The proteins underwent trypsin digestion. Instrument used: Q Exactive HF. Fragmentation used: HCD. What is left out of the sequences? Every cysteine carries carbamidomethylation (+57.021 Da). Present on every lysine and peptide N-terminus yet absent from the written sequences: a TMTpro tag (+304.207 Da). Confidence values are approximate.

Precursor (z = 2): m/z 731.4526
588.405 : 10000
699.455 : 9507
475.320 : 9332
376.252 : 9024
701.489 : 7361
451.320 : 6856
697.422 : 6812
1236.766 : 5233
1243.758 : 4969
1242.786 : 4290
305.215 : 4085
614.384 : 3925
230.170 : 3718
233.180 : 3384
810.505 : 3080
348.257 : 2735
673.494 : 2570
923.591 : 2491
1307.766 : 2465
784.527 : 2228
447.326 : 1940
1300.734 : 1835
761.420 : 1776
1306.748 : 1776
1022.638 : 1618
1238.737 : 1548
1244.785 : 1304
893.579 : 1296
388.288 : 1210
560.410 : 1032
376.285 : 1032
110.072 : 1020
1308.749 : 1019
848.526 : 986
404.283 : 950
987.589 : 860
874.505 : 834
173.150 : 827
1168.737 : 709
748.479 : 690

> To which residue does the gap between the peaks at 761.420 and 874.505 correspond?
The gap comes to 113.085. The residue that fits is leucine or isoleucine (L/I), residue mass 113.084.

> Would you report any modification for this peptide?
Yes, it bears oxidation on M5.

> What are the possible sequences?
AVLIM[Oxidation]YK
Reliability: 99%

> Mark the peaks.
305.215: whole tag; 348.257: a1; 376.252: b1; 447.326: a2; 451.320: y1; 475.320: b2; 560.410: a3; 588.405: b3; 614.384: y2; 673.494: a4; 697.422: y3-CH4SO; 699.455: precursor-CH4SO^2+; 701.489: b4; 761.420: y3; 784.527: b5-CH4SO; 810.505: y4-CH4SO; 848.526: b5; 874.505: y4; 923.591: y5-CH4SO; 987.589: y5

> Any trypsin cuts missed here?
No, none.

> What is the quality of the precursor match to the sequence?
The expected m/z is 731.4534, making the error -1.1 ppm.

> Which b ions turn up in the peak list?
b1, b2, b3, b4 and b5.